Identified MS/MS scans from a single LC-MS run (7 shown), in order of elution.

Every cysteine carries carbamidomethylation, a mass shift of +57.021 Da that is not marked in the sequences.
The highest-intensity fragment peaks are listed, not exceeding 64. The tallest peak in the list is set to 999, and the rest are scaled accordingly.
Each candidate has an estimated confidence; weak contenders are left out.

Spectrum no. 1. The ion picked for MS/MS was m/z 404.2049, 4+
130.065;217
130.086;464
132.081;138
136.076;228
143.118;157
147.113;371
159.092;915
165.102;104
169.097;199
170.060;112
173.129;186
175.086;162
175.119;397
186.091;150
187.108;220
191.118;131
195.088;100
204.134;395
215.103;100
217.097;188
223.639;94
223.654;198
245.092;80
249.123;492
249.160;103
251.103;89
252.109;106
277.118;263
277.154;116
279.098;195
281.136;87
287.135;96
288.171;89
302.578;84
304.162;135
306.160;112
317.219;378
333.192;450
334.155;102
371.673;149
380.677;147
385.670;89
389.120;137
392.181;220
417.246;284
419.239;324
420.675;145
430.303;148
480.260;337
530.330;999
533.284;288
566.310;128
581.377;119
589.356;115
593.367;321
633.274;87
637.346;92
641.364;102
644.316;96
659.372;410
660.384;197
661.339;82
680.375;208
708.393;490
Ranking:
1. FNGGGHINHSIFWK (confidence 90%)
Precursor error: +0.4 ppm
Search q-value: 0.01
Ions assigned:
130.065;217 <?>
130.086;464 <y1-NH3>
132.081;138 <?>
136.076;228 <?>
143.118;157 <?>
147.113;371 <y1>
159.092;915 <immonium W>
165.102;104 <?>
169.097;199 <?>
170.060;112 <?>
173.129;186 <?>
175.086;162 <?>
175.119;397 <?>
186.091;150 <?>
187.108;220 <?>
191.118;131 <?>
195.088;100 <?>
204.134;395 <?>
215.103;100 <?>
217.097;188 <?>
223.639;94 <?>
223.654;198 <?>
245.092;80 <b2-NH3>
249.123;492 <?>
249.160;103 <?>
251.103;89 <?>
252.109;106 <internal GGH>
277.118;263 <?>
277.154;116 <?>
279.098;195 <?>
281.136;87 <?>
287.135;96 <?>
288.171;89 <?>
302.578;84 <?>
304.162;135 <?>
306.160;112 <?>
317.219;378 <?>
333.192;450 <y2>
334.155;102 <?>
371.673;149 <?>
380.677;147 <?>
385.670;89 <?>
389.120;137 <?>
392.181;220 <?>
417.246;284 <?>
419.239;324 <?>
420.675;145 <?>
430.303;148 <?>
480.260;337 <y3>
530.330;999 <?>
533.284;288 <?>
566.310;128 <?>
581.377;119 <?>
589.356;115 <?>
593.367;321 <?>
633.274;87 <?>
637.346;92 <?>
641.364;102 <?>
644.316;96 <?>
659.372;410 <?>
660.384;197 <?>
661.339;82 <?>
680.375;208 <y5>
708.393;490 <?>

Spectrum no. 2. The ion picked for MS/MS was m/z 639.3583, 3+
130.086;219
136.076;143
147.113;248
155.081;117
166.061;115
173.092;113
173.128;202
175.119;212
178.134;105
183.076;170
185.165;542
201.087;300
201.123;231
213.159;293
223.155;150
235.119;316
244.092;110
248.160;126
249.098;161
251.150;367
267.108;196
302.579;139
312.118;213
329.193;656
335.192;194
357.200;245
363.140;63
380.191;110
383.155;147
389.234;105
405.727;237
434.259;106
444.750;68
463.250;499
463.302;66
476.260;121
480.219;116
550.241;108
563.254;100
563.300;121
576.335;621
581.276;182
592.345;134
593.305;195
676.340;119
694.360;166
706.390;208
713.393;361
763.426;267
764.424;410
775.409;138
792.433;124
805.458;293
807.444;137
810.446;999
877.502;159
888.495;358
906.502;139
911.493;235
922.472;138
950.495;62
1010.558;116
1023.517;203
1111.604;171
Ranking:
1. LVLHENVTVTPHLGASTK (confidence 99%)
Precursor error: +0.2 ppm
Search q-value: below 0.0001
Ions assigned:
130.086;219 <y1-NH3>
136.076;143 <?>
147.113;248 <y1>
155.081;117 <?>
166.061;115 <?>
173.092;113 <?>
173.128;202 <internal VT-CO>
175.119;212 <?>
178.134;105 <?>
183.076;170 <?>
185.165;542 <a2>
201.087;300 <?>
201.123;231 <internal VT>
213.159;293 <b2>
223.155;150 <internal LH-CO>
235.119;316 <internal PH>
244.092;110 <internal EN>
248.160;126 <y2>
249.098;161 <internal HE-H2O>
251.150;367 <internal LH>
267.108;196 <internal HE>
302.579;139 <?>
312.118;213 <?>
329.193;656 <?>
335.192;194 <y3>
357.200;245 <y7 2+>
363.140;63 <?>
380.191;110 <internal LHE>
383.155;147 <?>
389.234;105 <?>
405.727;237 <y8 2+>
434.259;106 <?>
444.750;68 <b8-H2O 2+>
463.250;499 <y5>
463.302;66 <b4>
476.260;121 <internal PHLGA>
480.219;116 <internal HENV>
550.241;108 <?>
563.254;100 <?>
563.300;121 <?>
576.335;621 <y6>
581.276;182 <?>
592.345;134 <b5>
593.305;195 <?>
676.340;119 <?>
694.360;166 <?>
706.390;208 <b6>
713.393;361 <y7>
763.426;267 <?>
764.424;410 <?>
775.409;138 <?>
792.433;124 <y8-H2O>
805.458;293 <b7>
807.444;137 <?>
810.446;999 <y8>
877.502;159 <?>
888.495;358 <b8-H2O>
906.502;139 <b8>
911.493;235 <y9>
922.472;138 <?>
950.495;62 <?>
1010.558;116 <y10>
1023.517;203 <?>
1111.604;171 <y11>
Further peaks fit a co-eluting peptide: GVVTDIIHDPGR [z=2] - y1 175.119, y3 329.193, y5 581.276, y6 694.360, y7 807.444, y8 922.472, b9 950.495, y9 1023.517

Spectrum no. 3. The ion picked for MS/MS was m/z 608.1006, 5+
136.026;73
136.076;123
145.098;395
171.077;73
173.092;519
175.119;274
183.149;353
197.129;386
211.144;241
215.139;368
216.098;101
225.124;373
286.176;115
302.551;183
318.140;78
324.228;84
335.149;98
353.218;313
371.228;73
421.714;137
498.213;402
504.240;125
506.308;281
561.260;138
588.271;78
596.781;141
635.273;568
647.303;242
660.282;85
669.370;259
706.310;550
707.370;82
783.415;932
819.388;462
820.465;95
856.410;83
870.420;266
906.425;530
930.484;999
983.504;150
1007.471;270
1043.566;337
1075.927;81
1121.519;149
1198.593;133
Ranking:
1. ELGVPIIMHDYLTGGFTANTSLAHYCR (confidence 90%)
Precursor error: +1.1 ppm
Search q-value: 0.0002
Ions assigned:
136.026;73 <?>
136.076;123 <immonium Y>
145.098;395 <?>
171.077;73 <?>
173.092;519 <?>
175.119;274 <y1>
183.149;353 <internal PI-CO>
197.129;386 <internal VP>
211.144;241 <internal PI>
215.139;368 <a2>
216.098;101 <internal NT>
225.124;373 <b2-H2O>
286.176;115 <?>
302.551;183 <?>
318.140;78 <y4 2+>
324.228;84 <internal PII>
335.149;98 <y2>
353.218;313 <?>
371.228;73 <?>
421.714;137 <?>
498.213;402 <y3>
504.240;125 <y8 2+>
506.308;281 <?>
561.260;138 <y9 2+>
588.271;78 <y10-NH3 2+>
596.781;141 <y10 2+>
635.273;568 <y4>
647.303;242 <y11 2+>
660.282;85 <?>
669.370;259 <?>
706.310;550 <y5>
707.370;82 <?>
783.415;932 <?>
819.388;462 <y6>
820.465;95 <?>
856.410;83 <?>
870.420;266 <?>
906.425;530 <y7>
930.484;999 <?>
983.504;150 <?>
1007.471;270 <y8>
1043.566;337 <?>
1075.927;81 <?>
1121.519;149 <y9>
1198.593;133 <?>
Further peaks fit a co-eluting peptide: TALFNYLFAR [z=2] - b2 173.092, b3 286.176, y4 506.308, y5 669.370, y6 783.415, y7 930.484, y8 1043.566

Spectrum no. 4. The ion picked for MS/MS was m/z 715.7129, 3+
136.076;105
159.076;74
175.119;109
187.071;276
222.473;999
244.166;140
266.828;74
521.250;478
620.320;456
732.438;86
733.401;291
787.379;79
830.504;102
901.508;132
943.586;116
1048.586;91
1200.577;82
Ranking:
1. DANISIKDVDEVLLVGGMTR (confidence 90%)
Precursor error: +1.0 ppm
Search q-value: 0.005
Ions assigned:
136.076;105 <?>
159.076;74 <a2>
175.119;109 <y1>
187.071;276 <b2>
222.473;999 <?>
244.166;140 <?>
266.828;74 <?>
521.250;478 <y5>
620.320;456 <y6>
732.438;86 <?>
733.401;291 <y7>
787.379;79 <?>
830.504;102 <?>
901.508;132 <?>
943.586;116 <?>
1048.586;91 <?>
1200.577;82 <b11>

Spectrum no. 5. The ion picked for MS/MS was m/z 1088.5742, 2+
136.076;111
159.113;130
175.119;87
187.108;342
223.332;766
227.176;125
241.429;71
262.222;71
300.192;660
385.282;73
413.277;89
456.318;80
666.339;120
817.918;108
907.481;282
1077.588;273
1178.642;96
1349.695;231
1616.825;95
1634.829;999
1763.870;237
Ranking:
1. SVLIEPTSGNTGIGLAFMAAAR (confidence 90%)
Precursor error: -0.9 ppm
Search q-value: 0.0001
Ions assigned:
136.076;111 <?>
159.113;130 <a2>
175.119;87 <y1>
187.108;342 <b2>
223.332;766 <?>
227.176;125 <internal LI>
241.429;71 <?>
262.222;71 <?>
300.192;660 <b3>
385.282;73 <a4>
413.277;89 <b4>
456.318;80 <?>
666.339;120 <y6>
817.918;108 <y17 2+>
907.481;282 <y9>
1077.588;273 <y11>
1178.642;96 <y12>
1349.695;231 <y14>
1616.825;95 <y17-H2O>
1634.829;999 <y17>
1763.870;237 <y18>

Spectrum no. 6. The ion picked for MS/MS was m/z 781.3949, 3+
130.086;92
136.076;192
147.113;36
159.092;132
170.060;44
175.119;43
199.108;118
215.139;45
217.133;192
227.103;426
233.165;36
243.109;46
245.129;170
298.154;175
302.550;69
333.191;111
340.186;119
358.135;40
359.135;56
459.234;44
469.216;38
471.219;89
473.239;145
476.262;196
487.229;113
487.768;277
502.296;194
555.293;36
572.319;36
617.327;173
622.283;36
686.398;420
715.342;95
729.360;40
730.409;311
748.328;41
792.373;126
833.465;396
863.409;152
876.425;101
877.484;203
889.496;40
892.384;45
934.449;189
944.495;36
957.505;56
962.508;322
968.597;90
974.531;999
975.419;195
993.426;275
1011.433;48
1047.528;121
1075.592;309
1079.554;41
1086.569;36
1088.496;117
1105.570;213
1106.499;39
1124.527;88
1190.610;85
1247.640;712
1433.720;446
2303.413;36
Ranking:
1. VGYSSQGSGSTLIMPFLDNQLK (confidence 90%)
Precursor error: +0.2 ppm
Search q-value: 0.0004
Ions assigned:
130.086;92 <y1-NH3>
136.076;192 <immonium Y>
147.113;36 <y1>
159.092;132 <?>
170.060;44 <?>
175.119;43 <?>
199.108;118 <?>
215.139;45 <?>
217.133;192 <?>
227.103;426 <?>
233.165;36 <?>
243.109;46 <?>
245.129;170 <?>
298.154;175 <?>
302.550;69 <?>
333.191;111 <?>
340.186;119 <?>
358.135;40 <internal DNQ>
359.135;56 <?>
459.234;44 <?>
469.216;38 <?>
471.219;89 <internal LDNQ>
473.239;145 <internal PFLD>
476.262;196 <?>
487.229;113 <?>
487.768;277 <y8 2+>
502.296;194 <y4>
555.293;36 <?>
572.319;36 <?>
617.327;173 <y5>
622.283;36 <b6>
686.398;420 <?>
715.342;95 <internal PFLDNQ>
729.360;40 <?>
730.409;311 <y6>
748.328;41 <b8-H2O>
792.373;126 <?>
833.465;396 <?>
863.409;152 <?>
876.425;101 <?>
877.484;203 <y7>
889.496;40 <?>
892.384;45 <b10-H2O>
934.449;189 <?>
944.495;36 <?>
957.505;56 <y8-NH3>
962.508;322 <?>
968.597;90 <?>
974.531;999 <y8>
975.419;195 <?>
993.426;275 <b11-H2O>
1011.433;48 <b11>
1047.528;121 <?>
1075.592;309 <?>
1079.554;41 <?>
1086.569;36 <?>
1088.496;117 <?>
1105.570;213 <y9>
1106.499;39 <b12-H2O>
1124.527;88 <b12>
1190.610;85 <?>
1247.640;712 <?>
1433.720;446 <?>
2303.413;36 <?>
Further peaks fit a co-eluting peptide: KWGDIEFPLPFGR [z=2] - y1 175.119, y4 476.262, b4 487.229, y6 686.398, b6 729.360, y7 833.465, b7 876.425, y8 962.508, y9 1075.592, b9 1086.569, y11 1247.640, y12 1433.720

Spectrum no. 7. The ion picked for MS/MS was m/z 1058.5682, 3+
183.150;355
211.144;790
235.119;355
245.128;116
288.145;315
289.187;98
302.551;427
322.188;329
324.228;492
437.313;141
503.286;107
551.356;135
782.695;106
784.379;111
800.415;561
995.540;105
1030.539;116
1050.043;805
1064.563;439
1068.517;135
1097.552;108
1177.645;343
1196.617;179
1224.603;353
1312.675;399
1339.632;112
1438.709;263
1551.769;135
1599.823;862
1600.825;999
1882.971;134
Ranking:
1. IPIINPATEDIIGNIPGGTKEDVELAVDAAK (confidence 90%)
Precursor error: -1.2 ppm
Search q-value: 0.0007
Ions assigned:
183.150;355 <a2>
211.144;790 <b2>
235.119;355 <?>
245.128;116 <?>
288.145;315 <?>
289.187;98 <y3>
302.551;427 <?>
322.188;329 <?>
324.228;492 <b3>
437.313;141 <b4>
503.286;107 <y5>
551.356;135 <b5>
782.695;106 <?>
784.379;111 <?>
800.415;561 <y16 2+>
995.540;105 <?>
1030.539;116 <y10>
1050.043;805 <?>
1064.563;439 <b10>
1068.517;135 <?>
1097.552;108 <?>
1177.645;343 <b11>
1196.617;179 <?>
1224.603;353 <?>
1312.675;399 <?>
1339.632;112 <?>
1438.709;263 <?>
1551.769;135 <?>
1599.823;862 <y16>
1600.825;999 <y16 M+1>
1882.971;134 <?>
Further peaks fit a co-eluting peptide: HPALFIVDGVSSICALDFR [z=2] - b2 235.119, y2 322.188, y9 1068.517, y11 1224.603, y12 1339.632, y13 1438.709, y17 1882.971

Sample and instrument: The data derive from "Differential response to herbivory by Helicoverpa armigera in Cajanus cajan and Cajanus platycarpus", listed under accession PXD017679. Sample origin: Cajanus cajan. The sample: material: leaf. Digestion was done with trypsin. Recorded on Q Exactive HF.